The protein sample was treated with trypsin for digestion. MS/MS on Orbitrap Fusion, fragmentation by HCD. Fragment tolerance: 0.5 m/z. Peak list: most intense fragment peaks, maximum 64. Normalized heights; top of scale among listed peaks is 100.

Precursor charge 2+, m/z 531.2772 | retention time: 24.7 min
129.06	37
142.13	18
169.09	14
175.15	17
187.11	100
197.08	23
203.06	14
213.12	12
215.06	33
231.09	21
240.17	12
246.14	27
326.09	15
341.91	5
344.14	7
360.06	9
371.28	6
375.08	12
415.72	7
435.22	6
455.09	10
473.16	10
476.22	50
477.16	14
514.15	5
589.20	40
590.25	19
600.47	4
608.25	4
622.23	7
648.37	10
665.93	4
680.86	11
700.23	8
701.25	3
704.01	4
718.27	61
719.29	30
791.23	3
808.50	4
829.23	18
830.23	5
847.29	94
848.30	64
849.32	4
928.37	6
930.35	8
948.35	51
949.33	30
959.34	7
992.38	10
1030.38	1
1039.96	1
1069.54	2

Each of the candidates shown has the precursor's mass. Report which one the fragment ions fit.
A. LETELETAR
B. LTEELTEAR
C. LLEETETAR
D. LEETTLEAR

B (LTEELTEAR). b and y ions with a match: 9 for A, 12 for B, 4 for C and 6 for D.

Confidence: very strong
Peaks accounted for:
175.15 → y1
187.11 → a2
197.08 → b2-H2O
215.06 → b2
246.14 → y2
326.09 → b3-H2O
344.14 → b3
360.06 → y6²⁺
375.08 → y3
455.09 → b4-H2O
473.16 → b4
476.22 → y4
477.16 → y4 iso1
589.20 → y5
590.25 → y5 iso1
700.23 → y6-H2O
718.27 → y6
719.29 → y6 iso1
829.23 → y7-H2O
847.29 → y7
848.30 → y7 iso1
930.35 → y8-H2O
948.35 → y8
949.33 → y8 iso1